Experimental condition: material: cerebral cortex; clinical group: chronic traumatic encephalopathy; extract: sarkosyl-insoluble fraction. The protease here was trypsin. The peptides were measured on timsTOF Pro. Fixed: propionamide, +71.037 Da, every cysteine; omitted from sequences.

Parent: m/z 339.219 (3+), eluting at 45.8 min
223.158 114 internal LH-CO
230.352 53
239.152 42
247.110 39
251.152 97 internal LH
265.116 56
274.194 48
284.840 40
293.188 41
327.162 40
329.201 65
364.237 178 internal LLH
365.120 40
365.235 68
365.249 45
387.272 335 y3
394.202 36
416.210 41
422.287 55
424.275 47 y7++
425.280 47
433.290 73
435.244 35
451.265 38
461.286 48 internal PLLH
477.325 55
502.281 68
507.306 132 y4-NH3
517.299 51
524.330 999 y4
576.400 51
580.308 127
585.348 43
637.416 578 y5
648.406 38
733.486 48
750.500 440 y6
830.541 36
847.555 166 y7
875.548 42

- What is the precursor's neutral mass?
  1014.635 Da, which is the difference m/z − 1.00728 multiplied by 3.

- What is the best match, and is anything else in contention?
  APPLLHLVR - 0.99

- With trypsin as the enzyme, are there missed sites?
  No missed sites.

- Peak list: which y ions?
  y3, y4, y5, y6 and y7.